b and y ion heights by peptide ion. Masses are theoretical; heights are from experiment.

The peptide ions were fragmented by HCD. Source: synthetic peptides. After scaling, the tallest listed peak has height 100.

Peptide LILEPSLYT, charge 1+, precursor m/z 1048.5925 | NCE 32
227.175 (66) "b2", 283.129 (19) "y2", 340.259 (36) "b3", 396.213 (5) "y3", 469.302 (25) "b4"
580.298 (100) "y5", 653.387 (15) "b6", 709.340 (5) "y6", 766.471 (7) "b7"

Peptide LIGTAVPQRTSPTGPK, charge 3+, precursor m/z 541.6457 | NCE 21
227.175 (14) "b2", 534.793 (3) "y10++", 584.328 (2) "y11++", 619.846 (4) "y12++", 670.370 (3) "y13++"
690.386 (3) "b14++", 698.881 (100) "y14++", 755.423 (4) "y15++"

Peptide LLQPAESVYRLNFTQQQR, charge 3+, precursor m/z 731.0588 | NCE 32
175.119 (10) "y1", 227.175 (12) "b2", 355.234 (5) "b3", 559.295 (2) "y4", 660.342 (3) "y5"
677.355 (5) "y10++", 726.889 (4) "y11++", 770.405 (18) "y12++", 807.411 (2) "y6", 834.926 (6) "y13++"
870.445 (13) "y14++", 918.971 (100) "y15++", 921.454 (2) "y7", 983.000 (12) "y16++", 1034.538 (3) "y8"
1039.542 (1) "y17++"

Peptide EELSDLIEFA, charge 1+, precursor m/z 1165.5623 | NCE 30
237.123 (15) "y2", 259.092 (48) "b2", 372.177 (56) "b3", 459.209 (10) "b4", 574.235 (78) "b5"
687.320 (100) "b6", 800.404 (22) "b7"

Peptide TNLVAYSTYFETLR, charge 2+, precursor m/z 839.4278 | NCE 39
175.119 (11) "y1", 216.098 (100) "b2", 288.203 (3) "y2", 329.182 (29) "b3", 389.251 (10) "y3"
428.250 (2) "b4", 518.293 (2) "y4", 665.362 (4) "y5", 828.425 (4) "y6", 929.473 (5) "y7"
1016.505 (10) "y8", 1179.568 (10) "y9", 1250.605 (18) "y10", 1349.674 (7) "y11"

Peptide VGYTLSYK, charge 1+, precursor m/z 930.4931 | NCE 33
147.113 (26) "y1", 310.176 (34) "y2", 320.160 (21) "b3", 397.208 (100) "y3", 421.208 (32) "b4"
510.292 (42) "y4", 534.292 (9) "b5", 611.340 (36) "y5", 621.324 (11) "b6", 774.403 (12) "y6"
784.388 (3) "b7", 831.425 (15) "y7"

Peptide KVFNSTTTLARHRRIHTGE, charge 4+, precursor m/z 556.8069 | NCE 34
148.060 (17) "y1", 205.082 (1) "y2", 228.171 (3) "b2", 306.130 (3) "y3", 503.270 (2) "y8++"
516.622 (2) "y13+++", 550.305 (2) "y14+++", 579.315 (8) "y15+++", 616.840 (1) "y10++", 617.330 (19) "y16+++"
666.352 (100) "y17+++", 673.382 (2) "y11++", 699.375 (57) "y18+++", 712.374 (1) "y6", 723.905 (4) "y12++"
774.429 (6) "y13++", 824.953 (4) "y14++", 868.475 (7) "y7", 925.491 (8) "y16++", 999.025 (1) "y17++"

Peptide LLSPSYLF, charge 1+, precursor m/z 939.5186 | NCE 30
227.175 (24) "b2", 279.170 (18) "y2", 314.207 (27) "b3", 442.234 (10) "y3", 626.318 (100) "y5"
661.356 (43) "b6", 713.350 (30) "y6", 774.440 (14) "b7"

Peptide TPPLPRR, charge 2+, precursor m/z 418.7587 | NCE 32
175.119 (78) "y1", 199.108 (19) "b2", 271.182 (4) "y4++", 296.160 (6) "b3", 319.708 (39) "y5++"
368.235 (100) "y6++", 409.245 (3) "b4", 428.273 (27) "y3", 541.357 (10) "y4", 638.410 (98) "y5"
662.398 (2) "b6", 735.462 (2) "y6"

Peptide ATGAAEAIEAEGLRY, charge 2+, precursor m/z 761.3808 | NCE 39
173.092 (50) "b2", 182.081 (2) "y1", 230.114 (100) "b3", 301.151 (73) "b4", 338.182 (23) "y2"
372.188 (25) "b5", 451.266 (8) "y3", 501.230 (17) "b6", 508.288 (100) "y4", 572.267 (6) "b7"
637.330 (25) "y5", 675.338 (4) "y13++", 708.367 (90) "y6", 837.410 (90) "y7", 950.494 (73) "y8"
1021.531 (94) "y9", 1150.574 (56) "y10", 1221.611 (50) "y11", 1292.648 (8) "y12", 1349.670 (23) "y13"